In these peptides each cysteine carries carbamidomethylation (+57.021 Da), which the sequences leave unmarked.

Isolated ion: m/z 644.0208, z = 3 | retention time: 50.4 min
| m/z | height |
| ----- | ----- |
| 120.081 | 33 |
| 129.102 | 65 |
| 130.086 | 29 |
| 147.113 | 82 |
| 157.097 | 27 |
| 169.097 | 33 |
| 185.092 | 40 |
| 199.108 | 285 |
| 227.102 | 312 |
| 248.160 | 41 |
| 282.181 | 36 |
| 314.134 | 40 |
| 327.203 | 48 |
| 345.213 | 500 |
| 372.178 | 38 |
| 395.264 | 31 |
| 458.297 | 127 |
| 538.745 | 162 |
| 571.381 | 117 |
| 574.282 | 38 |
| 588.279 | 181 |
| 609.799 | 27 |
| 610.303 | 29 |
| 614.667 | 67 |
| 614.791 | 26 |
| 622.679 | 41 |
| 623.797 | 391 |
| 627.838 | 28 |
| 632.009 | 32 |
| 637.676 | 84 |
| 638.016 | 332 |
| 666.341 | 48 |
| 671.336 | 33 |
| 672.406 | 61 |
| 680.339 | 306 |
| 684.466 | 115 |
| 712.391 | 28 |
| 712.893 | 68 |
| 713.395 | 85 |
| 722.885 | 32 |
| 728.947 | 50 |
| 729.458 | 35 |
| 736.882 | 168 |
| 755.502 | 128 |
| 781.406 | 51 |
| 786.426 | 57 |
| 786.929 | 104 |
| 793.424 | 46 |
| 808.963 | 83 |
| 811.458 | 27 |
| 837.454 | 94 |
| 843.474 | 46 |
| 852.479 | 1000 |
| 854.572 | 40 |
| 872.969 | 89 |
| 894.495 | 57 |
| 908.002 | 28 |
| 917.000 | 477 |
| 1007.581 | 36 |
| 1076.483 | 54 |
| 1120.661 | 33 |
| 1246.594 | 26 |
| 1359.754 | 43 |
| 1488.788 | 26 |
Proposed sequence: PESCLRFGEVALLLPTK (99%)
Mods: only the fixed ones
Elemental formula: C87H144N22O25S
Monoisotopic mass: 1929.0394 Da
Mass error: +0.6 ppm
Intensity explained: 79%
Neutral mass: 1929.041 Da
Order not fixed by the main ion series: F7-E9
Annotation: 120.081 -> imm F, 129.102 -> y1-H2O, 130.086 -> y1-NH3, 147.113 -> y1, 199.108 -> a2, 227.102 -> b2, 248.160 -> y2, 314.134 -> b3, 327.203 -> y3-H2O, 345.213 -> y3, 372.178 -> b6 2+, 458.297 -> y4, 538.745 -> b9 2+, 571.381 -> y5, 588.279 -> b10 2+, 614.791 -> b11-H2O 2+, 623.797 -> b11 2+, 638.016 -> p-H2O 3+, 671.336 -> b12-H2O 2+, 672.406 -> y12 2+, 680.339 -> b12 2+, 684.466 -> y6, 728.947 -> y13 2+, 736.882 -> b13 2+, 755.502 -> y7, 793.424 -> b14 2+, 808.963 -> y14 2+, 843.474 -> y15-H2O 2+, 852.479 -> y15 2+, 854.572 -> y8, 908.002 -> y16-H2O 2+, 917.000 -> y16 2+, 1076.483 -> b9, 1246.594 -> b11

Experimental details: Sample details: run type: standard. The data were collected using HCD fragmentation. The peptides are synthetic standards.